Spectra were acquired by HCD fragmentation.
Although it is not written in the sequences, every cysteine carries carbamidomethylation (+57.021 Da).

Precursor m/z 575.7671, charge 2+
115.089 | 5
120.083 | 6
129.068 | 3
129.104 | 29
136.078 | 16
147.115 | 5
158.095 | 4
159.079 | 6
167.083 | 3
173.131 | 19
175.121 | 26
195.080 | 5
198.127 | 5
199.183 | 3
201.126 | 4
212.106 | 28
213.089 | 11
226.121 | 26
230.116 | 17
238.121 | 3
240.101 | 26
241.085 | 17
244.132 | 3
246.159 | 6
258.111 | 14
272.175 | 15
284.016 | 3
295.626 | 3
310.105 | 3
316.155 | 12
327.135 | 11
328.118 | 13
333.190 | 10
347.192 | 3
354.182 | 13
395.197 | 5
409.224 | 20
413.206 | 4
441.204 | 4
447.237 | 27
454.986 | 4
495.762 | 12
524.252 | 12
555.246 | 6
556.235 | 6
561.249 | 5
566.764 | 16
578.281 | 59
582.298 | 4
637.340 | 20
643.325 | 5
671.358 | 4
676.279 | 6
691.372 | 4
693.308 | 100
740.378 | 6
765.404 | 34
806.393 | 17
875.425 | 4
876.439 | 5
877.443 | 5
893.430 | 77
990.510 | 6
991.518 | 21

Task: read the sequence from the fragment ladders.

From precursor m/z 575.7671 and charge 2+, the neutral mass comes to 1149.520 Da.

Beginning at water plus a proton (19.018), read the y ions from the C-terminus:
y1 175.121: +156.103 = R
y2 246.159: +71.038 = A
y3 333.190: +87.031 = S
y4 447.237: +114.047 = N
y5 578.281: +131.044 = M
y6 693.308: +115.027 = D
y7 806.393: +113.085 = L/I
y8 893.430: +87.037 = S
Interval from the last y ion to the full peptide (MH+): 257.10 = a gap that fits A + W, or C(+57.02) + P, or E + Q (order open)

The steps fix [257.10]SLDMNSAR, where a mass stands for residues that they leave open. L = Leu or Ile.

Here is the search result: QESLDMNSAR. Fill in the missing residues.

257.10: QE, 257.101 by calculation
The whole peptide comes to 1149.508 Da, against 1149.520 measured.

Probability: 0.99
Fragment assignments: 158.10 -> y1-NH3, 159.08 -> internal-SA, 173.13 -> internal-SL-CO, 175.12 -> y1, 201.13 -> internal-SL, 230.12 -> a2, 240.10 -> b2-H2O, 241.09 -> b2-NH3, 246.16 -> y2, 258.11 -> b2, 316.16 -> internal-SLD, 327.14 -> b3-H2O, 328.12 -> b3-NH3, 333.19 -> y3, 441.20 -> b4-NH3, 447.24 -> y4, 555.25 -> b5-H2O, 556.24 -> b5-NH3, 561.25 -> y5-NH3, 566.76 -> parent-H2O++, 578.28 -> y5, 676.28 -> y6-NH3, 693.31 -> y6, 806.39 -> y7, 875.43 -> y8-H2O, 893.43 -> y8